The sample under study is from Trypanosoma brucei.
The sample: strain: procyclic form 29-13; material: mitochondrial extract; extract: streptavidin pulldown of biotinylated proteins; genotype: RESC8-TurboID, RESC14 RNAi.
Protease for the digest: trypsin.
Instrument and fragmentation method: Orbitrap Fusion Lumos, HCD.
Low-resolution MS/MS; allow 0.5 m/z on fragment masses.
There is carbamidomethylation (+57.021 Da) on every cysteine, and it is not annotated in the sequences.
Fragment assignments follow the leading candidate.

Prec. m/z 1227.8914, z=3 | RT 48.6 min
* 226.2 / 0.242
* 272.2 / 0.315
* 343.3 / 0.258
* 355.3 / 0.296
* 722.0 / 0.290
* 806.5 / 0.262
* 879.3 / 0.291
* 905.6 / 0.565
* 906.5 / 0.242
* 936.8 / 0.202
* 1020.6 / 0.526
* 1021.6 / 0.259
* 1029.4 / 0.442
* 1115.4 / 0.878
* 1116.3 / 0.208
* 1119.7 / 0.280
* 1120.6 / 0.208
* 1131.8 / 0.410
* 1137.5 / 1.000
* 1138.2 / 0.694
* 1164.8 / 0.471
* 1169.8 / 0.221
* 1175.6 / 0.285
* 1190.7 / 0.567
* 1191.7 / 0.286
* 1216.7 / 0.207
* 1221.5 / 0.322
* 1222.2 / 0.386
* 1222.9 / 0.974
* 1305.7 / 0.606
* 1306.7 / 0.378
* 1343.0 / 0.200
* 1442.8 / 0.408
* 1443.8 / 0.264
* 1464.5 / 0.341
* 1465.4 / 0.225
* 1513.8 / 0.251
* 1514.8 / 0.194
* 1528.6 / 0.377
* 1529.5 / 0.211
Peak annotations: 272.2 y2, 343.3 y3, 722.0 y12++, 806.5 y6, 879.3 y15++, 905.6 y7, 906.5 y7 isotope, 936.8 y16++, 1020.6 y8 or b19++, 1029.4 y18++, 1115.4 y20++, 1119.7 y9, 1137.5 y30+++ or b31+++, 1164.8 y21++, 1175.6 y31+++, 1190.7 y10, 1191.7 y10 isotope, 1221.5 y22++, 1222.2 parent-H2O+++, 1305.7 y11, 1306.7 y11 isotope, 1343.0 y24++, 1442.8 y12, 1443.8 y12 isotope, 1464.5 y26++, 1513.8 y13, 1514.8 y13 isotope, 1528.6 y27++
Match: SANPQEKNENELVGDNADNEAHDAVDVNYWAPR
Chance of being right: 0.99
Elemental formula: C154H229N47O59; Calculated mass: 3680.6364 Da; Share of listed intensity explained: 72%; Species: Trypanosoma brucei; Stretches of unproven order: S1-A2, N3-E6, N8-E9, N10-E11, G14-D15, N16-A17, N19-E20, V25-D26, N28-W30, P32-R33